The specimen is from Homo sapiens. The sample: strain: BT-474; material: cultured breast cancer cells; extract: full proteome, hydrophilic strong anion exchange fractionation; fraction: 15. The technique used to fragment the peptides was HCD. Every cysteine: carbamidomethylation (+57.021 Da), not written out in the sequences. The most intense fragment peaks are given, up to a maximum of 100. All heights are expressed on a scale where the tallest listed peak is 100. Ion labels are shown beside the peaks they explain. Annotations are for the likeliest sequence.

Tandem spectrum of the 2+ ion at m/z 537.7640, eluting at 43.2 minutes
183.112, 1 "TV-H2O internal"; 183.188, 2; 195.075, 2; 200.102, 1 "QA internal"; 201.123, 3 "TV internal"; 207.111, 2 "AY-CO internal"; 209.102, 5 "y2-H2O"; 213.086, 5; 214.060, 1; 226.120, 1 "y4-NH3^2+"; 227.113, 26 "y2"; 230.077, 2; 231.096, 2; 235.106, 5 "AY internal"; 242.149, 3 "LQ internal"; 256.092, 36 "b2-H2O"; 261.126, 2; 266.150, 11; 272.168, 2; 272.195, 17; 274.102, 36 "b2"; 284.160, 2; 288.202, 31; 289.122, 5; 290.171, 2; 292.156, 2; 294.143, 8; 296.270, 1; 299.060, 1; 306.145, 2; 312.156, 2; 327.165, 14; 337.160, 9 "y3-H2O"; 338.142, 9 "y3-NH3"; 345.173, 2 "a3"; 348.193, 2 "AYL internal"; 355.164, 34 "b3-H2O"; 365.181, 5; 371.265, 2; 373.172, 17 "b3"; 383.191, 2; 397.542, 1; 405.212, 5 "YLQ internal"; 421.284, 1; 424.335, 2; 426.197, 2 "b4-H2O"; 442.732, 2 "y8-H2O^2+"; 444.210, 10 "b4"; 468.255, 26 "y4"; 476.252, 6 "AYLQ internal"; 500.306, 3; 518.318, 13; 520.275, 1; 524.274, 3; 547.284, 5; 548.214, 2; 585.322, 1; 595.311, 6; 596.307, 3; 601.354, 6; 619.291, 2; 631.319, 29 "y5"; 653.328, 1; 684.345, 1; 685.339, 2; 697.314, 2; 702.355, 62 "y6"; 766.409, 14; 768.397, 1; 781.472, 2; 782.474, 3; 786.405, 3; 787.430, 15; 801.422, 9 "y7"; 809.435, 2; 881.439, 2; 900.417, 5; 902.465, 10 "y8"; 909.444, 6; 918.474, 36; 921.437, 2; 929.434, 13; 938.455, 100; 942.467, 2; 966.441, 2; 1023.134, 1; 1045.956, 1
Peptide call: (carb)-ETVAYLQAH
Est. probability: 99%
Mods: carbamylation on the N-terminus
Calculated monoisotopic mass: 1073.5142 Da
Mass error: -0.7 ppm
Intensity explained: 47%
Bond coverage: 6 of 8